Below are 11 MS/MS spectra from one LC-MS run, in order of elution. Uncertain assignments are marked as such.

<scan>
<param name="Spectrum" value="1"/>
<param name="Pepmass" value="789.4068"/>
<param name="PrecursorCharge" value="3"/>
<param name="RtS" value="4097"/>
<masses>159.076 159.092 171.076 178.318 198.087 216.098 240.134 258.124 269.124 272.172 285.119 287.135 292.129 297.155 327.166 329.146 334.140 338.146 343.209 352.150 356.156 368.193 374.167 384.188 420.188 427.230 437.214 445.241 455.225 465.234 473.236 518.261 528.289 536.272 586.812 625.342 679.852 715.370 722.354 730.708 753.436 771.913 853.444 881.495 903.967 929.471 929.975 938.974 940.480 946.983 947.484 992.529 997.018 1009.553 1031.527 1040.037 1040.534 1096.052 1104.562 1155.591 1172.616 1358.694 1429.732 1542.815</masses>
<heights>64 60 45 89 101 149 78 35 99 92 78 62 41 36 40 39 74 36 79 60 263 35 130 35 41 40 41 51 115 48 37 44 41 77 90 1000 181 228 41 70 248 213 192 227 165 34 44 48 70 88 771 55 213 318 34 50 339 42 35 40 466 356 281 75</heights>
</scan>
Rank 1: none found

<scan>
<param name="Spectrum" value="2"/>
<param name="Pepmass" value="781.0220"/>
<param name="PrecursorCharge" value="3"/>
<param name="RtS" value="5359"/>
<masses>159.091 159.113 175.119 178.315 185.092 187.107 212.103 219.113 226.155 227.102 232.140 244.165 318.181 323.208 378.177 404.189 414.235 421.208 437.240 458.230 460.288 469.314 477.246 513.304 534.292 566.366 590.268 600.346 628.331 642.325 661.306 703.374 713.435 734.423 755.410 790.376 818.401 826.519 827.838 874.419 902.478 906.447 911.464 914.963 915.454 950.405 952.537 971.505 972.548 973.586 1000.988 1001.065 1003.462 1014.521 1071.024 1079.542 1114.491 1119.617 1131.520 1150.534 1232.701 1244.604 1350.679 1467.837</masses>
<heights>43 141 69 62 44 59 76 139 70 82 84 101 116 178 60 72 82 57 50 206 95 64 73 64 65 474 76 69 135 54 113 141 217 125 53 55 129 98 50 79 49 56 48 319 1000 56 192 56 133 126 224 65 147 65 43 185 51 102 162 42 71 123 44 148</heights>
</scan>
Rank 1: GLTFQ[+0.9840]QNASSMC[+57.0215]VPDQDTAIR with an M+1 precursor (very low); or GLTFQQ[+0.9840]NASSMC[+57.0215]VPDQDTAIR with an M+1 precursor (very low); or GLTFQQ[+0.9840]N[+0.9840]ASSMC[+57.0215]VPDQDTAIR (very low); or GLTFQ[+0.9840]QN[+0.9840]ASSMC[+57.0215]VPDQDTAIR (very low)
Assigned peaks for the leading candidate:
ion	m/z
y1	175.119
a3	244.165
y8^2+	458.230
y4	460.288
y6	703.374
b7	790.376
y7	818.401
y8	915.454
y9	1014.521

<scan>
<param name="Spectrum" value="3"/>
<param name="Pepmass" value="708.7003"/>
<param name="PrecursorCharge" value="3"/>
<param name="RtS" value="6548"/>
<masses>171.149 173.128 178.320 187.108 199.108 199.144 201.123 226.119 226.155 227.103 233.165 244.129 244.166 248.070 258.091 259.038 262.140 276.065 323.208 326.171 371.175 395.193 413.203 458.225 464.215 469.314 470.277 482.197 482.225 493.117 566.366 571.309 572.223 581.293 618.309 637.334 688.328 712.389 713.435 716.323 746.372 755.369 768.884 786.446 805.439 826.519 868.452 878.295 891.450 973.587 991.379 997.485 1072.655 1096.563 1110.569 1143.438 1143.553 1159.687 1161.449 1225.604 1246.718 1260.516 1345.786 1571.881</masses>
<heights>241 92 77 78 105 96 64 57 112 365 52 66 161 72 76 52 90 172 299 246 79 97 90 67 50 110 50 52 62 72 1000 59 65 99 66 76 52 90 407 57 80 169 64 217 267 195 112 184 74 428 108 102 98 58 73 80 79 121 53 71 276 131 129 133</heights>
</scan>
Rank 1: VDKDLQSLEDILHQVEN[+0.9840]K (fairly high)
Residues whose order the peaks leave open: V1-D2, Q6-L8, Q14-E16, N17-K18
Assigned peaks:
ion	m/z
a2	187.108
y2-H2O	244.129
y2	262.140
b3-NH3	326.171
b4	458.225
b5	571.309
y5	618.309
y16^3+	637.334
y6	755.369
y13-NH3^2+	768.884
y7	868.452
y15^2+	891.450
y9	1096.563
b10	1143.553
y10	1225.604

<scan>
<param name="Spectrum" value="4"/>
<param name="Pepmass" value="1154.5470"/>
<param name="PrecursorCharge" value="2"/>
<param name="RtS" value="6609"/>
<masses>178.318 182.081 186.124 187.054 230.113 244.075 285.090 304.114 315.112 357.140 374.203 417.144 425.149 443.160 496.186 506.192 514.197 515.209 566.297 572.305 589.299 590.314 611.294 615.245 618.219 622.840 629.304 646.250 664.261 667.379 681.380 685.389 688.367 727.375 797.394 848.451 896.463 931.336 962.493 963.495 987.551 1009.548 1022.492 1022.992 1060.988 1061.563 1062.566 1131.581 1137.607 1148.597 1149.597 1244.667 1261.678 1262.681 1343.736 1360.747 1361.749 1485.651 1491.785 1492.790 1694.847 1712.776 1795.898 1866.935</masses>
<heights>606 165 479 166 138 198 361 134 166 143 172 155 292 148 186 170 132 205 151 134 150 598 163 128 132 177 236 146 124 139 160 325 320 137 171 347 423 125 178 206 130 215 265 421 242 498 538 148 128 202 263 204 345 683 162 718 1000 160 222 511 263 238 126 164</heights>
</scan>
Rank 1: STGKPTLYNVSLVMSDTAGTCY (high)
Residues whose order the peaks leave open: S1-K4, P5-T6, S15-D16, G19-T20
Assigned peaks:
ion	m/z
y1	182.081
int(TAG)	230.113
y2	285.090
int(SDT)	304.114
b4	374.203
y4-H2O	425.149
y4	443.160
y5-H2O	496.186
y5	514.197
b6	572.305
int(PTLYN)	589.299
y6	615.245
b7-H2O	667.379
b7	685.389
int(PTLYNV)	688.367
b8	848.451
b9	962.493
b9 isotope	963.495
y19-H2O^2+	1022.992
b10	1061.563
b10 isotope	1062.566
b11	1148.597
b11 isotope	1149.597
b12	1261.678
b13	1360.747
b13 isotope	1361.749
b14	1491.785

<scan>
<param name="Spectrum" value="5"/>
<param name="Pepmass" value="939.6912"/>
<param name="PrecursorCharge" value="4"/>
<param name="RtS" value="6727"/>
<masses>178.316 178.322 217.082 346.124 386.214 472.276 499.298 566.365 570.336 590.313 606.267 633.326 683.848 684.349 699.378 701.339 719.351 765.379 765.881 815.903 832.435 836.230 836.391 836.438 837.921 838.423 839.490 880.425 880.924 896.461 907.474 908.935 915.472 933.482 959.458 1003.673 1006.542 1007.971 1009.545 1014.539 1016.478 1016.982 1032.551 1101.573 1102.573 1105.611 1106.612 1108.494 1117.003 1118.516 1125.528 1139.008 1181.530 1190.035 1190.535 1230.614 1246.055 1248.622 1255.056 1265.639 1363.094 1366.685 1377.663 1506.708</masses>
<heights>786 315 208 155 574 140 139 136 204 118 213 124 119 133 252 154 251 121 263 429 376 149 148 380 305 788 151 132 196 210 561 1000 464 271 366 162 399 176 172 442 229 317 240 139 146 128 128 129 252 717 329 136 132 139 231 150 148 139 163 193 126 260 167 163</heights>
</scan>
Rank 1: YFAHSILTVSEEEW[+31.9898]NTGETYTC[+57.0215]VVAHEALPNR (fairly high)
Residues whose order the peaks leave open: Y1-S5, S10-E11, P30-R32
Assigned peaks:
ion	m/z
int(SE)	217.082
int(SEE)	346.124
y3	386.214
y4	499.298
y5	570.336
b5	606.267
y11^2+	633.326
y12^2+	683.848
y12^2+ isotope	684.349
y6	699.378
b6-H2O	701.339
b6	719.351
y13^2+	765.379
y14^2+	815.903
b7	832.435
y7	836.438
y15^2+	880.425
y15^2+ isotope	880.924
y8	907.474
y16^2+	908.935
b8-H2O	915.472
b8	933.482
y17^2+	959.458
y9	1006.542
y18-NH3^2+	1007.971
b9-H2O	1014.539
y18^2+	1016.478
y18^2+ isotope	1016.982
b9	1032.551
b10-H2O	1101.573
b10-H2O isotope	1102.573
y10	1105.611
y10 isotope	1106.612
y19-NH3^2+	1117.003
y20-NH3^2+	1181.530
y20^2+	1190.035
y20^2+ isotope	1190.535
b11-H2O	1230.614
b21^2+	1246.055
b11	1248.622
y11	1265.639
y12	1366.685
b12	1377.663
b13	1506.708

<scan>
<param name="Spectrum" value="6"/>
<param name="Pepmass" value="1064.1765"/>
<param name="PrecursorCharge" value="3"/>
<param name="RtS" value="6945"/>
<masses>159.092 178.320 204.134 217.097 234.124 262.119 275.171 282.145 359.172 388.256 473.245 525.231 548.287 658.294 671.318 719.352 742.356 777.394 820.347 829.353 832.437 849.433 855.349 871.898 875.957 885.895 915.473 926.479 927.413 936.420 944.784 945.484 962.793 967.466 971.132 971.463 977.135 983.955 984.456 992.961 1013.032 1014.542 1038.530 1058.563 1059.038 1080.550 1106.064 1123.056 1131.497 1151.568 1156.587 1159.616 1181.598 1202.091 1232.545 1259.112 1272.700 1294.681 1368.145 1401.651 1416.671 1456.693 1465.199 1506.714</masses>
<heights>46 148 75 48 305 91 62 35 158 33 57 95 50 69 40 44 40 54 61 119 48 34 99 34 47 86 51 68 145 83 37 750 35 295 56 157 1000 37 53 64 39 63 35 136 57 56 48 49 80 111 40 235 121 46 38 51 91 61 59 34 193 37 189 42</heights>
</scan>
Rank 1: NFPPSQDASGDLYTTSSQLTLPATQC[+57.0215]LAGK + a sodium ion in place of a proton (+21.982 Da) (site open) (low)
Assigned peaks:
ion	m/z
y2	204.134
a2	234.124
b2	262.119
y3	275.171
int(PPS)	282.145
b3	359.172
y4	388.256
y9^2+	473.245
y5	548.287
b6	671.318
y7	777.394
y27^3+	944.784
y9	945.484
y28^3+	977.135
y10	1058.563
y22^2+	1156.587
y11	1159.616
y12	1272.700
y26^2+	1368.145
y27^2+	1416.671
y28-NH3^2+	1456.693
y28^2+	1465.199

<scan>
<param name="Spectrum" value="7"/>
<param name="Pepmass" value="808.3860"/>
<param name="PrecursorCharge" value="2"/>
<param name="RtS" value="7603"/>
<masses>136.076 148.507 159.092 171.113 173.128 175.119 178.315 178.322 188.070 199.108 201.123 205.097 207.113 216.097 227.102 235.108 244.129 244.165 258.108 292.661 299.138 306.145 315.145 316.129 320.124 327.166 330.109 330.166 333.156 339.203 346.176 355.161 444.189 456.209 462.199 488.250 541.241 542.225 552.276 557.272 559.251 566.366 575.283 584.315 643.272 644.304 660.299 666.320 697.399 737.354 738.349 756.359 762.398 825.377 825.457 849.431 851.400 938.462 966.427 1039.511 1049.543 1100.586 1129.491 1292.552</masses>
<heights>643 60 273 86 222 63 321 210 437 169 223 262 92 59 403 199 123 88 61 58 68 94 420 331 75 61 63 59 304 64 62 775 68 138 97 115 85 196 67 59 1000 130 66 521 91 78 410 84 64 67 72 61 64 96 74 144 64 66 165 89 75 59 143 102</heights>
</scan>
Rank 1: YAASSYLSLTPEQW (high)
Residues whose order the peaks leave open: Y1-A2, S4-Y6, S8-L9
Assigned peaks:
ion	m/z
Y immonium	136.076
W immonium	159.092
int(TP-CO)	171.113
int(LS-CO)	173.128
int(TP)	199.108
int(LS)	201.123
y1	205.097
a2	207.113
int(PE)	227.102
b2	235.108
int(EQ)	258.108
b3	306.145
y2-H2O	315.145
y2-NH3	316.129
y2	333.156
int(PEQ)	355.161
y3-H2O	444.189
int(TPEQ)	456.209
y3	462.199
y4-H2O	541.241
y4-NH3	542.225
y4	559.251
b6	643.272
y5	660.299
b7-H2O	738.349
b7	756.359
b8-H2O	825.377
b9-H2O	938.462
b10-H2O	1039.511

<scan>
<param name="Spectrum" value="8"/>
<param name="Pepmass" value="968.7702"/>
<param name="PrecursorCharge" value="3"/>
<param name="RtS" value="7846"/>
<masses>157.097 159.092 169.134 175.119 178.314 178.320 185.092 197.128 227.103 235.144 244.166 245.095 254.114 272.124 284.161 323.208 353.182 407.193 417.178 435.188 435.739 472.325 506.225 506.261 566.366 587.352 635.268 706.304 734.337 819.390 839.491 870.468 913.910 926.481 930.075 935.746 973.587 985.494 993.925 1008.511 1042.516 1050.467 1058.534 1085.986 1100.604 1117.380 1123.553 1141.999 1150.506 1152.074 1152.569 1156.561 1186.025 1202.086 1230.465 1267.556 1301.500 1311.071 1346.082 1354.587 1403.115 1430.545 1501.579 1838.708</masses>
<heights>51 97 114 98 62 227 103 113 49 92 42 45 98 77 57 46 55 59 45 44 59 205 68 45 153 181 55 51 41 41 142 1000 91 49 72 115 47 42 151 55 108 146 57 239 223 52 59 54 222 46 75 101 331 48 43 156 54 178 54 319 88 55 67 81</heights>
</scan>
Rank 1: no peptide assigned

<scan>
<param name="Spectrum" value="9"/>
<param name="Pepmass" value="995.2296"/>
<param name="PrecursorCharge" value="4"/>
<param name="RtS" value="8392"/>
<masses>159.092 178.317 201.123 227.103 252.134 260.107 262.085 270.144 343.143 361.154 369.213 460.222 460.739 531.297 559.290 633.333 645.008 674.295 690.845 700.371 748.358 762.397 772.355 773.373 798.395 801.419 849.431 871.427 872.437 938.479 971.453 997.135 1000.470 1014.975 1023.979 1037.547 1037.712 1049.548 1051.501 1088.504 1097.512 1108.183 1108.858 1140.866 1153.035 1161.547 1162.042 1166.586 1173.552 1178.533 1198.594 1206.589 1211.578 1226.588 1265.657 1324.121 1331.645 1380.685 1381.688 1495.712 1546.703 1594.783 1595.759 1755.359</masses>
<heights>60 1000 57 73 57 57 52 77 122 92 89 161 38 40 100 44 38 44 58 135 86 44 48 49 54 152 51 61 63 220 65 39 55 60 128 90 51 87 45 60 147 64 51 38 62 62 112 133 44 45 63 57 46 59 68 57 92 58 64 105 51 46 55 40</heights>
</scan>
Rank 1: VTC[+57.0215]VVVDISKDDPEVQFSW[+31.9898]FVDDVEVHTAQTQPR (fairly high)
Residues whose order the peaks leave open: V1-T2, V6-I8, S9-D12, P13-V15, S18-W19, A29-R34
Assigned peaks:
ion	m/z
W immonium	159.092
b2	201.123
int(PE)	227.103
int(C[+57.0215]V)	260.107
int(TC[+57.0215])	262.085
b3-H2O	343.143
b3	361.154
b4	460.222
y8-H2O^2+	460.739
a5	531.297
b5	559.290
y11^2+	633.333
y12^2+	690.845
y6	700.371
y13^2+	748.358
y7	801.419
y15^2+	871.427
y8	938.479
y16-H2O^2+	971.453
y17-H2O^2+	1014.975
y17^2+	1023.979
y9	1037.547
y18-H2O^2+	1088.504
y18^2+	1097.512
y19-NH3^2+	1153.035
y19^2+	1161.547
y19^2+ isotope	1162.042
y10	1166.586
y30^3+	1173.552
y31^3+	1206.589
y11	1265.657
y22^2+	1324.121
b12	1331.645
y12	1380.685
y12 isotope	1381.688
y13	1495.712
y26^2+	1546.703
y14	1594.783

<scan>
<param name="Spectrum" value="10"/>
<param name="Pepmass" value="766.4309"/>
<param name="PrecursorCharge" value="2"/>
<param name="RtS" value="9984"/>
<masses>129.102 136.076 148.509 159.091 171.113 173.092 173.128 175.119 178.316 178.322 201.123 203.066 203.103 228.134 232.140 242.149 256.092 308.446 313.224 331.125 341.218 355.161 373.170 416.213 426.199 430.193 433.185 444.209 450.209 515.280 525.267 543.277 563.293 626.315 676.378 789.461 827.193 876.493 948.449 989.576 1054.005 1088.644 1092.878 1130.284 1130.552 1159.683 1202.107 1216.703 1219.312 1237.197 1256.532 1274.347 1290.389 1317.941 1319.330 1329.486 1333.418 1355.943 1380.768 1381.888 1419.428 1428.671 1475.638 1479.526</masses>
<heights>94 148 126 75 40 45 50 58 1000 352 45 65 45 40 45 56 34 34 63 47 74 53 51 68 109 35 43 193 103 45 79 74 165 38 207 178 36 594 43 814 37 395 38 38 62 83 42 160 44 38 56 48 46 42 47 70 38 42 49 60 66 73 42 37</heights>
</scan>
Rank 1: SDLGAVISLLLW[+31.9898]GR (fairly high)
Residues whose order the peaks leave open: S1-D2
Assigned peaks:
ion	m/z
W immonium	159.091
int(LG)	171.113
int(IS-CO)	173.128
y1	175.119
int(IS)	201.123
b2	203.066
int(GAV)	228.134
y2	232.140
int(LGA)	242.149
int(LGAV)	341.218
b4-H2O	355.161
b4	373.170
a5	416.213
b5-H2O	426.199
y3-NH3	433.185
b5	444.209
y3	450.209
a6	515.280
b6-H2O	525.267
b6	543.277
y4	563.293
y5	676.378
y6	789.461
y7	876.493
y8	989.576
y9	1088.644
y10	1159.683
y11	1216.703

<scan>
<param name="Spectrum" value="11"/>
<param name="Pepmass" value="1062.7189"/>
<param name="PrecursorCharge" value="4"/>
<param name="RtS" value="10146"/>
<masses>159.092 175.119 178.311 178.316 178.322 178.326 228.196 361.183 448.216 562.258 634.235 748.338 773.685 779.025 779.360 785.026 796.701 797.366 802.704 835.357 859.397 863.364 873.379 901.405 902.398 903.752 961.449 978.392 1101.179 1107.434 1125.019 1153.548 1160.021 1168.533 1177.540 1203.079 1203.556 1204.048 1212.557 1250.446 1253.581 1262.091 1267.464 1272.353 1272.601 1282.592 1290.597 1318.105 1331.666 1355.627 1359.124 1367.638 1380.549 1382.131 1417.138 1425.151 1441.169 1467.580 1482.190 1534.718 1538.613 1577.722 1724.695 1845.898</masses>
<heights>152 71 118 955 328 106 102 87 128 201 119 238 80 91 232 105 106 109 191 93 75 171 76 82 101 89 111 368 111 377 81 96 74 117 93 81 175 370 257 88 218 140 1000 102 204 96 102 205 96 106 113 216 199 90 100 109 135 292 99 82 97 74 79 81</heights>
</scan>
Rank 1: QN[+0.9840]GEAVKTHTNISESHPNATFSAVGEASIC[+57.0215]EDDWNSGER with an M+2 precursor (medium); or QNGEAVKTHTNISESHPN[+0.9840]ATFSAVGEASIC[+57.0215]EDDWNSGER with an M+2 precursor (very low); or QNGEAVKTHTN[+0.9840]ISESHPNATFSAVGEASIC[+57.0215]EDDWNSGER with an M+2 precursor (very low)
Assigned peaks for the leading candidate:
ion	m/z
W immonium	159.092
y1	175.119
y3	361.183
y4	448.216
y5	562.258
y10^2+	634.235
y6	748.338
b16-NH3^2+	859.397
y7	863.364
y8	978.392
y9	1107.434
b23-NH3^2+	1203.556
b23-NH3^2+ isotope	1204.048
y10-NH3	1250.446
y10	1267.464
y11	1380.549
b28-NH3^2+	1425.151
y12	1467.580
y13	1538.613
y15	1724.695

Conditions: Organism of origin: Homo sapiens. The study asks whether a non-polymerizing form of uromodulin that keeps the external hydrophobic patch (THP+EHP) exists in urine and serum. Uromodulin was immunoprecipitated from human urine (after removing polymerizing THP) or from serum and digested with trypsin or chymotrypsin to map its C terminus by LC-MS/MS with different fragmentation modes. Recorded for this sample: method: Orbitrap Fusion Lumos, trypsin digest, EThcD. The digestion used trypsin. The technique used to fragment the peptides was HCD.